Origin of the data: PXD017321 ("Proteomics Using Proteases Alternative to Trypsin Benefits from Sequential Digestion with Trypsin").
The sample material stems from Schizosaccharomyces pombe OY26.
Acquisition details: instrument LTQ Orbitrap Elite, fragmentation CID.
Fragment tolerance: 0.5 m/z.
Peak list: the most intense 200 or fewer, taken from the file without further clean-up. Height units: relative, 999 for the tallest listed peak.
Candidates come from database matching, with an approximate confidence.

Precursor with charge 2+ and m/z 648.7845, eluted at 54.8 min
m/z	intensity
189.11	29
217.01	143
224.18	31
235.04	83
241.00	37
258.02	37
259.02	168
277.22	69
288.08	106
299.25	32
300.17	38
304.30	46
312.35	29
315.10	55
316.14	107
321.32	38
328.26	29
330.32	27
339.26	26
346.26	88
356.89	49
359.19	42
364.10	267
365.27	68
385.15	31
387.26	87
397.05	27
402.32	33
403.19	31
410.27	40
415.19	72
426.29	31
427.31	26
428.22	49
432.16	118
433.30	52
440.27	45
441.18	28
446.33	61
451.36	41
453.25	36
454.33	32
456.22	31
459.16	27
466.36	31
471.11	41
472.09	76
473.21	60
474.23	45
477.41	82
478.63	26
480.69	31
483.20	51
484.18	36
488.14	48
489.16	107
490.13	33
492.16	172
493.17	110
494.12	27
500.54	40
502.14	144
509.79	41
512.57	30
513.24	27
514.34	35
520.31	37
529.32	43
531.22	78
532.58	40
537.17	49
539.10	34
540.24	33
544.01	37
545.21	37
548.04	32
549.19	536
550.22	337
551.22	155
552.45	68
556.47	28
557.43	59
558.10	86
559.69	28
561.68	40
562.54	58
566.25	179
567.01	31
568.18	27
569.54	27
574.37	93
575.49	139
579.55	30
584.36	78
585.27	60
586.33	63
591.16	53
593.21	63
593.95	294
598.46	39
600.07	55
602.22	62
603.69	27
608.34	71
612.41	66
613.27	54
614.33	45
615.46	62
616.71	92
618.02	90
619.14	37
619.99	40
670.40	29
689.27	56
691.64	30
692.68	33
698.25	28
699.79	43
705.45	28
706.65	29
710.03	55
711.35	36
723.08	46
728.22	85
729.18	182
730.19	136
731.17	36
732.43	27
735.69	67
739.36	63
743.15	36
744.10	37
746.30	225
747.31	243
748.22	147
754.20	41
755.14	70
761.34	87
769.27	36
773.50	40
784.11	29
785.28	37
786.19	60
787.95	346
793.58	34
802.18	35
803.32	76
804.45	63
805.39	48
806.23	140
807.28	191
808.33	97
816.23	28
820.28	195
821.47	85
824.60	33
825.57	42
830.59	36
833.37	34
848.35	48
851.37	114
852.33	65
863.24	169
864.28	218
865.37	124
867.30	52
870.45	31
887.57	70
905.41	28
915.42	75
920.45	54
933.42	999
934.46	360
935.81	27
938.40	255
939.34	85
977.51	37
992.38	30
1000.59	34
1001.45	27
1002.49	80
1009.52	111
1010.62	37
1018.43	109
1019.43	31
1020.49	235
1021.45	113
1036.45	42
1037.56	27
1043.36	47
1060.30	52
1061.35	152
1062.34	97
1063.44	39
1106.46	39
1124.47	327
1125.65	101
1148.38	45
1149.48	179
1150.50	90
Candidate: TADASKDMISEE (confidence 0.99)
Modifications: none; Formula: C51H85N13O24S; Calculated monoisotopic mass: 1295.5551 Da; Intensity explained: 27%; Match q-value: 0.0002; Source protein: PWWP domain-containing protein2 (pdp2, O94312); Position in protein: 512-523; Neutral mass: 1295.554 Da; Stretches of unproven order: T1-A2
What each peak is:
| m/z | ion |
|---|---|
| 364.10 | y3 +SEE |
| 608.34 | y5 +MI |
| 851.37 | y7 +KD |
| 938.40 | y8 +S |
| 1009.52 | y9 +A |
| 1124.47 | y10 +D |
| 288.08 | b3 +TAD |
| 359.19 | b4 +A |
| 574.37 | b6 +SK |
| 689.27 | b7 +D |
| 820.28 | b8 +M |
| 933.42 | b9 +I |
| 1020.49 | b10 +S |
| 1149.48 | b11 +E |
| 833.37 | y7-H2O |
| 1106.46 | y10-H2O |
| 803.32 | b8-NH3 |
| 915.42 | b9-H2O |
| 1002.49 | b10-H2O |
| 365.27 | y3 13C |
| 821.47 | b8 13C |
| 852.33 | y7 13C |
| 934.46 | b9 13C |
| 939.34 | y8 13C |
| 1010.62 | y9 13C |
| 1021.45 | b10 13C |
| 1125.65 | y10 13C |
| 1150.50 | b11 13C |